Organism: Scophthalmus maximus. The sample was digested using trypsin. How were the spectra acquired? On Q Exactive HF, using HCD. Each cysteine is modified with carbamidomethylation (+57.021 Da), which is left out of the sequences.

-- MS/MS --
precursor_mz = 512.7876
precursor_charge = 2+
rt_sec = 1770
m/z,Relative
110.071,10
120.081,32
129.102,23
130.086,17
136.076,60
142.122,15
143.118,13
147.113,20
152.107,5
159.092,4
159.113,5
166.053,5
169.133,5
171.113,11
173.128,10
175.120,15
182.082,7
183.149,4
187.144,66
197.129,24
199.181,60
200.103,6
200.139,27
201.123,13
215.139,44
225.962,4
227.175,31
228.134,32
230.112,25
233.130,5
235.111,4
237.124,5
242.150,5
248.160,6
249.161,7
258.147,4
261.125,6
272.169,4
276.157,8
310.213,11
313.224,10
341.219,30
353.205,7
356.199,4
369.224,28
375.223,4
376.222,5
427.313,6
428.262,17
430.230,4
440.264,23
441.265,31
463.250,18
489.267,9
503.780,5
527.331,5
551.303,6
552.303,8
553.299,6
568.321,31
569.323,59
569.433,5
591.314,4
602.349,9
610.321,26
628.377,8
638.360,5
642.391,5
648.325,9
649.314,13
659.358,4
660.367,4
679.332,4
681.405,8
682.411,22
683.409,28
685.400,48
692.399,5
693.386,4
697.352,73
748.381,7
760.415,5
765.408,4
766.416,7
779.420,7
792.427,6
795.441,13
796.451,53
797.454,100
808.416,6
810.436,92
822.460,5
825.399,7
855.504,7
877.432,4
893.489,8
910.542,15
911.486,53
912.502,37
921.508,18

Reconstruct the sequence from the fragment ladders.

From precursor m/z 512.7876 and charge 2+, the neutral mass comes to 1023.561 Da.

y ladder from the C-terminus, baseline water + proton = 19.018:
y1 147.113: +128.095 = K
y2 248.160: +101.047 = T
y3 376.222: +128.062 = Q
y4 463.250: +87.028 = S
y5 610.321: +147.071 = F
y6 697.352: +87.031 = S
y7 810.436: +113.084 = L/I
y8 911.486: +101.050 = T
Remainder from the last y ion to MH+: 113.08 = L/I

The match is the peptide ITLSFSQTK. Its calculated mass is 1023.560 Da. The masses do not tell L from I, so that choice is not read from the ladders.

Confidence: 99%
Interpreted peaks: 147.113 y1, 248.160 y2, 376.222 y3, 463.250 y4, 610.321 y5, 697.352 y6, 810.436 y7, 911.486 y8, 215.139 b2, 129.102 y1-H2O, 130.086 y1-NH3, 679.332 y6-H2O, 792.427 y7-H2O, 197.129 b2-H2O, 310.213 b3-H2O, 187.144 a2, 503.780 parent-H2O++, 120.081 F immonium
Likely also present: LLNIQAPPR, charge 2, m/z 511.31; its peaks: 175.120 y1, 227.175 b2, 341.219 b3, 369.224 y3, 440.264 y4, 568.321 y5, 681.405 y6